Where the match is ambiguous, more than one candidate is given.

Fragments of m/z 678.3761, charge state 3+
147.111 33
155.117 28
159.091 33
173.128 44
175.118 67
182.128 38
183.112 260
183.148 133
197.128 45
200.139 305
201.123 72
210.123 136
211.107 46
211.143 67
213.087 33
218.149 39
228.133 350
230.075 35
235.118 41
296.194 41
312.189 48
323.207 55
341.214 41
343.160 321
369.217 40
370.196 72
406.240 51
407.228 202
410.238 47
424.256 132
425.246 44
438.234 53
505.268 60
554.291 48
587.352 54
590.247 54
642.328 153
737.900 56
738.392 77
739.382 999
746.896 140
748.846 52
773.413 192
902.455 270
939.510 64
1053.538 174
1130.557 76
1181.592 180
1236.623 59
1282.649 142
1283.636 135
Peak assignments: 739.38: y7+, 228.13: b2+, 200.14: a2+, 183.11: int. TV-H2O, 1181.59: y12+, 1053.54: y10+, 642.33: y6+, 1282.65: y13+, 746.90: y15++, 210.12: b2-H2O+, 183.15: int. PL-CO, 424.26: b4-H2O+, 738.39: y15-NH3++, 370.20: y7++, 201.12: int. TV, 175.12: y1+, 211.14: int. PL, 939.51: y9+, 505.27: y5+, 737.90: y15-H2O++, 323.21: b3-H2O+, 554.29: y11-NH3++, 312.19: int. PLT, 211.11: b2-NH3+, 197.13: int. VP, 173.13: int. TV-CO, 425.25: b4-NH3+, 341.21: b3+, 235.12: int. PH
Call: QVITVPLTGANSIPHATTGR
How sure: 99%
Explained intensity: 68% | Bond coverage: 11 of 19 | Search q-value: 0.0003 | Measured neutral mass: 2032.106 Da | Stretches of unproven order: Q1-V2, T4-V5, P6-L7, G9-A10, S12-I13, A16-G19

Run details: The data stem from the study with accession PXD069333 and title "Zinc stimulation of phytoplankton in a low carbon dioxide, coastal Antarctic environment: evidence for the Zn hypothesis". Shipboard incubation experiments with natural coastal Antarctic phytoplankton communities tested whether zinc, iron and vitamin B12 limit growth. Seawater was amended with iron, zinc, B12, combinations, or the iron chelator desferrioxamine B, and the biomass was analysed by metaproteomics to detect zinc and iron stress proteins. Sample conditions: organism: marine phytoplankton community (marine metagenome); material: seawater particulate biomass on GFF filter; setting: coastal Antarctic surface ocean, shipboard incubation; treatment: iron + zinc. The protease used was trypsin. Recorded on Orbitrap Fusion.